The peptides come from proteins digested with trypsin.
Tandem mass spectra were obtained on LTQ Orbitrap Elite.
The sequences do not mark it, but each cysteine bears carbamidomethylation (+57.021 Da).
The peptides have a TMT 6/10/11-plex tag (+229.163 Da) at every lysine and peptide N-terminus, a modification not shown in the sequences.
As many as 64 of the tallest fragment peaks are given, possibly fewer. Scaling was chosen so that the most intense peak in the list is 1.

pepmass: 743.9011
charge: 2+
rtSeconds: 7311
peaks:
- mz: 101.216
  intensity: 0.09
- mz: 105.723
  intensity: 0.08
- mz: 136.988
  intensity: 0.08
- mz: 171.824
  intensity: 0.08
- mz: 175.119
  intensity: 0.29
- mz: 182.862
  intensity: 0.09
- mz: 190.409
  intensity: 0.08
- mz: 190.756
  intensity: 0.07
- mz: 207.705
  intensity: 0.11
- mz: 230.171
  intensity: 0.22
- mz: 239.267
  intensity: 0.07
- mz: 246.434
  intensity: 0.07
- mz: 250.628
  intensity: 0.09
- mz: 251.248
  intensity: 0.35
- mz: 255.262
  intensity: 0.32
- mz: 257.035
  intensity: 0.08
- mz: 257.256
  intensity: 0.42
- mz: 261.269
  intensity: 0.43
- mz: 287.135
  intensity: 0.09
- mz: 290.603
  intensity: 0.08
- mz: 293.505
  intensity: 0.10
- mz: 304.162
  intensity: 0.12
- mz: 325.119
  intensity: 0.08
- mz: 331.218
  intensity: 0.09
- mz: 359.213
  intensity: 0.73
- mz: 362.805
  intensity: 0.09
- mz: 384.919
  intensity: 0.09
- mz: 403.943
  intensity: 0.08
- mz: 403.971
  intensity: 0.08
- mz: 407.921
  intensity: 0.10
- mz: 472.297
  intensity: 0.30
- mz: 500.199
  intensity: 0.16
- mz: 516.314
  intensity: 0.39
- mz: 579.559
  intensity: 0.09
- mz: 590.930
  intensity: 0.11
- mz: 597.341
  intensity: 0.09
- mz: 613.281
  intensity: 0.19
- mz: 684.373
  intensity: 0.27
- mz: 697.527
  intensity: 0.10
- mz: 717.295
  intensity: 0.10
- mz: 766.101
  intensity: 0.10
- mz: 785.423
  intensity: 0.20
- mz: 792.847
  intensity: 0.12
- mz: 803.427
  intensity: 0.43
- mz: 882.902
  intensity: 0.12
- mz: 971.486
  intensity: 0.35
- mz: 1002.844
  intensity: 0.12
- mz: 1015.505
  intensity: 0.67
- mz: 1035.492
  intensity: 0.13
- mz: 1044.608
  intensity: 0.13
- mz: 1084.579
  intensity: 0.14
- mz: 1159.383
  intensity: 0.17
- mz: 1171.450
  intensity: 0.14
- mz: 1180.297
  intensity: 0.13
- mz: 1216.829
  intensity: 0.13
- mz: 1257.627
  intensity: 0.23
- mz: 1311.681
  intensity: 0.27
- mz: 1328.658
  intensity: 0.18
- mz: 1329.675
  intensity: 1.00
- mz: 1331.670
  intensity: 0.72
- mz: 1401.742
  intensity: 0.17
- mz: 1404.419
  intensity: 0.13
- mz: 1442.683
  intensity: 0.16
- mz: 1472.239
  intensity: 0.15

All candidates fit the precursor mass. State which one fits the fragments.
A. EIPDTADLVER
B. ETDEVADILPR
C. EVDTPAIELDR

The answer is EIPDTADLVER, option A.

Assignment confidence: secure, 99%
Fragment annotation: 175.12 -> y1; 230.17 -> intact tag; 287.14 -> y2-NH3; 304.16 -> y2; 331.22 -> a1; 359.21 -> b1; 472.30 -> b2; 500.20 -> internal PDTAD; 516.31 -> y4; 613.28 -> internal PDTADL; 684.37 -> b4; 785.42 -> b5; 803.43 -> y7; 971.49 -> b7; 1015.51 -> y9; 1084.58 -> b8